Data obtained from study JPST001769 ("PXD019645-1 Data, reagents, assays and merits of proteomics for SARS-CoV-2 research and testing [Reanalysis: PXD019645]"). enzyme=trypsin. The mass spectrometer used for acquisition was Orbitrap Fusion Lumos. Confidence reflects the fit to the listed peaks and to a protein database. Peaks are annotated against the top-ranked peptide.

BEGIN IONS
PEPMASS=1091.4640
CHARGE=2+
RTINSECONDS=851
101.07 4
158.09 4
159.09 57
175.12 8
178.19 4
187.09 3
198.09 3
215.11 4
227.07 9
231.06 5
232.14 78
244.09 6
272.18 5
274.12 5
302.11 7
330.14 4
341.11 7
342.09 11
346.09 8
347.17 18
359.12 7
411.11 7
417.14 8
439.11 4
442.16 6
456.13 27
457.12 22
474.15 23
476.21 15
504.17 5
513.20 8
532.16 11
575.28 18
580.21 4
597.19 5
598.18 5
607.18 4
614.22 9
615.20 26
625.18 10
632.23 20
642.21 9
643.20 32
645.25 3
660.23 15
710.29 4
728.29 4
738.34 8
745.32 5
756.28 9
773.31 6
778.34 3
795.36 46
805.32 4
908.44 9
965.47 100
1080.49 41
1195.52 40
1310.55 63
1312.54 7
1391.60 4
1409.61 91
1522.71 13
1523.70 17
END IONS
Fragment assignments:
  175.12 y1+ +R
  232.14 y2+ +G
  347.17 y3+ +D
  476.21 y4+ +E
  575.28 y5+ +V
  738.34 y6+ +Y
  795.36 y7+ +G
  908.44 y8+ +I
  965.47 y9+ +G
  1080.49 y10+ +D
  1195.52 y11+ +D
  1310.55 y12+ +D
  1409.61 y13+ +V
  1522.71 y14+ +I
  244.09 b2+ +QD
  359.12 b3+ +D
  474.15 b4+ +D
  660.23 b5+ +W
  773.31 b6+ +I
  158.09 y1-NH3+
  215.11 y2-NH3+
  330.14 y3-NH3+
  778.34 y7-NH3+
  1391.60 y13-H2O+
  227.07 b2-NH3+
  341.11 b3-H2O+
  342.09 b3-NH3+
  456.13 b4-H2O+
  457.12 b4-NH3+
  642.21 b5-H2O+
  643.20 b5-NH3+
  756.28 b6-NH3+
  101.07 a1+
  632.23 a5+
  745.32 a6+
  231.06 internal-DD
  274.12 internal-DW-CO
  302.11 internal-DW
  346.09 internal-DDD
  417.14 internal-DDW
  532.16 internal-DDDW
  159.09 immonium W
  1523.70 y14+ isotope
Shortlist:
- QDDDWIVDDDGIGYVEDGR [99%]
Molecular formula: C92H132N24O38
Theoretical neutral mass: 2180.9134 Da
Share of listed intensity explained: 87%
Bond coverage: 17 of 18
Order not shown by the fragments: Q1-D2